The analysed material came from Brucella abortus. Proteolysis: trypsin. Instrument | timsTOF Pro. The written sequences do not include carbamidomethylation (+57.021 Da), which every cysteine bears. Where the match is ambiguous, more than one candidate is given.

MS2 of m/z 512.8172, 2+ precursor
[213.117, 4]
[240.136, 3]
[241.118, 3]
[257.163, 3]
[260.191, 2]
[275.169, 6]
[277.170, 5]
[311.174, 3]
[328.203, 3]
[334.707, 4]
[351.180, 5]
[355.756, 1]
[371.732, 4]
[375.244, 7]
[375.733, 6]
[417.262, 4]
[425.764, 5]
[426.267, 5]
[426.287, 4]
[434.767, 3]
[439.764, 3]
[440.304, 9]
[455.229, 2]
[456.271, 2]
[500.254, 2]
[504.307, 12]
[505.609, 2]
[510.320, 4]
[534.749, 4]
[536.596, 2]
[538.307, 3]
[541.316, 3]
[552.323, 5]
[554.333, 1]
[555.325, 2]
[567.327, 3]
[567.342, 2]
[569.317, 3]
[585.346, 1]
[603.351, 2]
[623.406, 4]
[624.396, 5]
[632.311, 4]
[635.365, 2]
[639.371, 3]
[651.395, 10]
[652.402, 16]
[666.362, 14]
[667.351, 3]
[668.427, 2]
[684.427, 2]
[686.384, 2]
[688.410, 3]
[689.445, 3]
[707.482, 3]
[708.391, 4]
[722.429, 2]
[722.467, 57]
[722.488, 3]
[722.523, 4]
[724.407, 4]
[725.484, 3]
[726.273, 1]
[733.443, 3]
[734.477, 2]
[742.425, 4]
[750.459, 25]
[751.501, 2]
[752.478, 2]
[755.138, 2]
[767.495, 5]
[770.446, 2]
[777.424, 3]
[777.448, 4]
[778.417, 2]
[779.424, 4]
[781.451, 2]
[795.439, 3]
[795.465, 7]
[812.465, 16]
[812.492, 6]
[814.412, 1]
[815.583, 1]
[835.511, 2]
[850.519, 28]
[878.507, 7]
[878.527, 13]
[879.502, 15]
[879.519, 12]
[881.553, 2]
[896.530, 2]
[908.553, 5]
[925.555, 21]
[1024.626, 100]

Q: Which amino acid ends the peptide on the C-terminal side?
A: Lysine (K).

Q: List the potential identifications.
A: VLARPNVQK - 99%

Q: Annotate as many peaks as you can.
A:
* 275.169 = y2
* 585.346 = y5
* 812.465 = y7
* 925.555 = y8
* 440.304 = b4
* 651.395 = b6
* 750.459 = b7
* 375.733 = b7²⁺
* 878.527 = b8
* 439.764 = b8²⁺
* 724.407 = y6-NH3
* 795.439 = y7-NH3
* 733.443 = b7-NH3
* 722.467 = a7
* 850.519 = a8
* 504.307 = prec-NH3²⁺
* 1024.626 = prec
* 311.174 = internal PNV

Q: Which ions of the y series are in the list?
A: y2, y5, y7 and y8.

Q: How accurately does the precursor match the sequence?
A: From the calculated m/z, 512.8167, an error of +0.9 ppm follows.